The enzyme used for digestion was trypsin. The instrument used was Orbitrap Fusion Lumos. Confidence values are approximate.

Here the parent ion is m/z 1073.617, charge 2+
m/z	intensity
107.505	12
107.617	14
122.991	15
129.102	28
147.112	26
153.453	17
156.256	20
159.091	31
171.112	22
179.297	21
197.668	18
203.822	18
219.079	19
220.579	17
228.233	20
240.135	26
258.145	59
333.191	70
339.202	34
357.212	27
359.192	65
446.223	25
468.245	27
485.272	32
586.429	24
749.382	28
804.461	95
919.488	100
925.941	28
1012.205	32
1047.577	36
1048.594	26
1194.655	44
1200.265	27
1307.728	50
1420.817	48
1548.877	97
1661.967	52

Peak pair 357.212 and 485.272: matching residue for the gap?
The spacing comes out at 128.060. That corresponds to glutamine (Q), residue mass 128.059.

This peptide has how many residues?
It has 20 residues.

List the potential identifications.
LGSVQIGALLFKDTSLGLWK (0.99)

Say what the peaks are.
y1-H2O+ = 129.10, y1+ = 147.11, imm W = 159.09, b2+ = 171.11, b3-H2O+ = 240.14, b3+ = 258.15, y2+ = 333.19, b4-H2O+ = 339.20, b4+ = 357.21, internal TSLG = 359.19, b5-NH3+ = 468.25, b5+ = 485.27, y7+ = 804.46, y8+ = 919.49, y9+ = 1047.58, y10+ = 1194.66, y11+ = 1307.73, y12+ = 1420.82, y14+ = 1548.88, y15+ = 1661.97

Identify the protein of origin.
BACON domain-containing protein (CTM59_04120, A0A2M8TMX7), residues 429 to 448 (not unique: other genes encoding it, 12).

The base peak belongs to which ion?
Peak at m/z 919.488, assigned y8+: the last 8 residues (DTSLGLWK), charge 1+.

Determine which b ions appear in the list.
b2, b3, b4 and b5.